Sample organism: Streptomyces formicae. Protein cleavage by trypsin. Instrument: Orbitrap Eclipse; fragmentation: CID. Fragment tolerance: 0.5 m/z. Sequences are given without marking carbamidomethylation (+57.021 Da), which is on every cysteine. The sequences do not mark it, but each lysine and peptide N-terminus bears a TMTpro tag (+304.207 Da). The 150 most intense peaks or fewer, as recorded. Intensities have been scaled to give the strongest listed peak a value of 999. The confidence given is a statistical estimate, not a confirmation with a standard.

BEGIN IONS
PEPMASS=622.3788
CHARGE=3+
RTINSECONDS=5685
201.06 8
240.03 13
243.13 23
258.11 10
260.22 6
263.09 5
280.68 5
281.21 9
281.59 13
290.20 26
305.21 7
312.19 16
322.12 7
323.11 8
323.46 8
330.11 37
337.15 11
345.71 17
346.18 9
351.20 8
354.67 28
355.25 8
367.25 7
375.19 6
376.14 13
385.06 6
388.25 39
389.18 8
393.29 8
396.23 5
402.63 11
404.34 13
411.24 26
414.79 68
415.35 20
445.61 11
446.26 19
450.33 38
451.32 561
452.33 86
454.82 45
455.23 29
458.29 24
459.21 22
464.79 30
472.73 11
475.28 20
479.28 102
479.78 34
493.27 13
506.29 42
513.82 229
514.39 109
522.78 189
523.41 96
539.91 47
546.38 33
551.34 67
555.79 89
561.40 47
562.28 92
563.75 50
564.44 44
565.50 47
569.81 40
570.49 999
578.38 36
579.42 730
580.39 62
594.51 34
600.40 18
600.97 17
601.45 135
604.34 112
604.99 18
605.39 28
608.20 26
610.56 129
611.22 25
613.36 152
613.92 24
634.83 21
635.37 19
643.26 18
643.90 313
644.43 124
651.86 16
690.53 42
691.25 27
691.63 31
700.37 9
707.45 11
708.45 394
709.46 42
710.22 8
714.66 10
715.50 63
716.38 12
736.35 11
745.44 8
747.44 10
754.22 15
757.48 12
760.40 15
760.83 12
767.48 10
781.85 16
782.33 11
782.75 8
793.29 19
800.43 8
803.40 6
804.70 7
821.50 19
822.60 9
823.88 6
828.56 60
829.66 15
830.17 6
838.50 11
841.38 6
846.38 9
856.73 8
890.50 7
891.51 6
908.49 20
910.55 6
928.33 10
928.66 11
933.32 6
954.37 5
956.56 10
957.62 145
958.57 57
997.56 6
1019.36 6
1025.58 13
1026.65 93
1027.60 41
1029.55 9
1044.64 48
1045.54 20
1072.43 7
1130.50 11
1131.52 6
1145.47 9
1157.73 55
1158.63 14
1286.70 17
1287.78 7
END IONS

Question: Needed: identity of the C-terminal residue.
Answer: K, that is, lysine.

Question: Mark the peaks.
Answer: {"451.32": "y1", "579.42": "y2", "290.20": "y2^2", "708.45": "y3", "411.24": "y4^2", "908.49": "y5", "454.82": "y5^2", "715.50": "b4", "828.56": "b5", "414.79": "b5^2", "957.62": "b6", "479.28": "b6^2", "1044.64": "b7", "522.78": "b7^2", "1157.73": "b8", "643.90": "b9^2", "561.40": "y2-H2O", "562.28": "y2-NH3", "690.53": "y3-H2O", "1026.65": "b7-H2O", "513.82": "b7-H2O^2", "570.49": "b8-H2O^2", "452.33": "y1 iso1", "580.39": "y2 iso1", "709.46": "y3 iso1", "716.38": "b4 iso1", "829.66": "b5 iso1", "958.57": "b6 iso1", "1027.60": "b7-H2O iso1", "1045.54": "b7 iso1", "1158.63": "b8 iso1"}

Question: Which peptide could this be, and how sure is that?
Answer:
#1 LSPLLESLEQK | firm

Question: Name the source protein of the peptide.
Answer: Uncharacterized protein (KY5_2807, A0A291Q8L1), residues 329 to 339.

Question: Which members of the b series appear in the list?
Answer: b4, b5, b6, b7, b8 and b9.